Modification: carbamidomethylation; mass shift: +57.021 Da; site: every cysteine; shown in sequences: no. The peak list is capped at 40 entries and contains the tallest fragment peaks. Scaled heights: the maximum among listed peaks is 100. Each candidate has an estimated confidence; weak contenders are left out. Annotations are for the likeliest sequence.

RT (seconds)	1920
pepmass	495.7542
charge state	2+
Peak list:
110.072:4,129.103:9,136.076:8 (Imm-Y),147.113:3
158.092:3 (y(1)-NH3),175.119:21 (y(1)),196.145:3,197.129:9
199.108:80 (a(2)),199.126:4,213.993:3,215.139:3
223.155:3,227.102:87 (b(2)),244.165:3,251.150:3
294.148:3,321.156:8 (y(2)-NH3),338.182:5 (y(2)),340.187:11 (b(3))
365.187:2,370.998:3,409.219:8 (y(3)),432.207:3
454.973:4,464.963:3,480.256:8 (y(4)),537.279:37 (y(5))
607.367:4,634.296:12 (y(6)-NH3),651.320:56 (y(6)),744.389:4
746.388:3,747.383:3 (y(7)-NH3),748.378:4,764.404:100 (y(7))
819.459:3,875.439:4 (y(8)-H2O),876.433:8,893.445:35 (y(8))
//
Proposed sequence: PELNGAAYR
How sure: almost certain
Modified residues: none
Monoisotopic mass: 989.4930 Da
Cleavages seen: 8 of 8
Protein match: C-terminal-binding protein 1 (CTBP1, Q13363)
Protein positions: 372-380
Species: Homo sapiens
Order taken from the database: none

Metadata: Source species: Homo sapiens. The data were collected using HCD fragmentation.